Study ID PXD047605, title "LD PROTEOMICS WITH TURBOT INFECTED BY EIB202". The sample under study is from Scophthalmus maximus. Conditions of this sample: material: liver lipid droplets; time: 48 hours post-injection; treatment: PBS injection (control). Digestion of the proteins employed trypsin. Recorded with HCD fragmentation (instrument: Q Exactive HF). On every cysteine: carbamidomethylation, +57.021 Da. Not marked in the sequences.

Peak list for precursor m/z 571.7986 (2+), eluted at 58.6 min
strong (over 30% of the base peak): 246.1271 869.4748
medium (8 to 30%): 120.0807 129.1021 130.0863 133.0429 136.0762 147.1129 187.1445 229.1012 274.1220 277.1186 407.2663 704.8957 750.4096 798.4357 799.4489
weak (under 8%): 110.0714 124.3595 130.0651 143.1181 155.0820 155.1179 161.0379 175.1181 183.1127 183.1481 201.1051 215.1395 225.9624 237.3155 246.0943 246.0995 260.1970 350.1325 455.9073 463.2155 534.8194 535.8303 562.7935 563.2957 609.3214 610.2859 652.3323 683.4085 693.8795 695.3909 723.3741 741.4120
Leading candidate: CIADYIFLK
Assignment confidence: 99%
Modified residues: only the fixed ones | Formula: C54H83N11O14S | Precursor error: -1.3 ppm | Matched intensity: 60% | Cleavages seen: 6 of 8 | Source protein: Dehydrogenase/reductase 9 (DHRS9, A0A2U9AVC4) | Residues: 301-309 | Protein's organism: Scophthalmus maximus | Precursor neutral mass: 1141.583 Da | Termini: one end was not made by the enzyme
Peak identities:
- a2, 246.1271
- y7, 869.4748
- y1-H2O, 129.1021
- y1, 147.1129
- y3, 407.2663
- a1, 133.0429
- imm F, 120.0807
- b2, 274.1220
- imm Y, 136.0762
- y6, 798.4357
- y1-NH3, 130.0863
- y2, 260.1970
- internal ADY, 350.1325
- internal IADY, 463.2155
- y5, 683.4085
- prec-H2O++ iso1, 563.2957
- prec-H2O++, 562.7935